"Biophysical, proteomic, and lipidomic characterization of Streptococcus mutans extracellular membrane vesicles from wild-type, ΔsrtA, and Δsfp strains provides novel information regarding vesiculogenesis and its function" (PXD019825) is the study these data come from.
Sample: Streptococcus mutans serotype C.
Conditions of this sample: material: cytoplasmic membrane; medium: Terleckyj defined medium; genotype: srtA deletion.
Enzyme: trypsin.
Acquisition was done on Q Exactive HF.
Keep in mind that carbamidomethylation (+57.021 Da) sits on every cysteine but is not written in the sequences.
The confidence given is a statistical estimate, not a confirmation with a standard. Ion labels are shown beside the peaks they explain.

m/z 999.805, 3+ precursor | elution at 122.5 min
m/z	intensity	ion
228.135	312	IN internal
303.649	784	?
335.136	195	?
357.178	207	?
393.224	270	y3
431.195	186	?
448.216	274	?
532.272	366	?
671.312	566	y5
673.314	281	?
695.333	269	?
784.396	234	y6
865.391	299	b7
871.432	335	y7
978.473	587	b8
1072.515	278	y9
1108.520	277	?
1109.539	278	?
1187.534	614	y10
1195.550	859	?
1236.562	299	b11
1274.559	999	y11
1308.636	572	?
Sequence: KYDEDTIINSGLFNLSDSNSIYDAFR 0.90
PTMs: none | Molecular formula: C132H197N33O47 | Monoisotopic mass: 2996.4040 Da | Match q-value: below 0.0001 | Protein match: DNA primase (dnaG, A0AAX1K651) | Protein's organism: Streptococcus mutans | Measured neutral mass: 2996.393 Da